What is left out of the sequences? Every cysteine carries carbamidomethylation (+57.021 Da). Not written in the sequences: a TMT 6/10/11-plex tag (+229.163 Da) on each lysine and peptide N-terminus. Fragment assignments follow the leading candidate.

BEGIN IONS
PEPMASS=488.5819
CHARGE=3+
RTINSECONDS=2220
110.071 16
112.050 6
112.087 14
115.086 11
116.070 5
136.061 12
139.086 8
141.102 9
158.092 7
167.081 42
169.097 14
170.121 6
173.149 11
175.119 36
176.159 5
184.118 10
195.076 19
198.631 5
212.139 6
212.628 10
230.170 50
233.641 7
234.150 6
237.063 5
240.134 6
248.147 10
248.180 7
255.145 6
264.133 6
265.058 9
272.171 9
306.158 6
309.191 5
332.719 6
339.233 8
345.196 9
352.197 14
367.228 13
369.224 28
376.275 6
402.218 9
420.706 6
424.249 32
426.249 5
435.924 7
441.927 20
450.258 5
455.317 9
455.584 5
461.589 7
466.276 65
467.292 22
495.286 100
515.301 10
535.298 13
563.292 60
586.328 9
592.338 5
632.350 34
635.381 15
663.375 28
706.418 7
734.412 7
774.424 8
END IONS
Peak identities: 110.071 is Imm-H, 112.087 is Imm-R-NH3, 141.102 is int. AP-CO, 158.092 is y1-NH3, 169.097 is int. AP, 175.119 is y1, 184.118 is b1 2+, 212.628 is b2 2+, 230.170 is cleaved tag, 233.641 is y4 2+, 237.063 is int. PS(ph)-CO, 240.134 is int. APA, 248.147 is b3 2+, 255.145 is y2-NH3, 265.058 is int. PS(ph), 272.171 is y2, 339.233 is a1, 352.197 is y3-NH3, 367.228 is b1, 369.224 is y3, 424.249 is b2, 466.276 is y4, 467.292 is a3, 495.286 is b3, 535.298 is y5-H3PO4, 592.338 is b4, 632.350 is y6-H3PO4, 635.381 is a5, 663.375 is b5, 706.418 is a6, 734.412 is b6, 774.424 is y8-H3PO4
Ranked matches:
1) HGAPAAPS(ph)PPPR | confident
Modifications: phosphorylation on S8
Calculated mass: 1462.7285 Da
Intensity explained: 65%
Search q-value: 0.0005
Species: Homo sapiens
Precursor neutral mass: 1462.724 Da

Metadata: Origin (species): Homo sapiens. Proteolysis was carried out with trypsin. Measured on Q Exactive.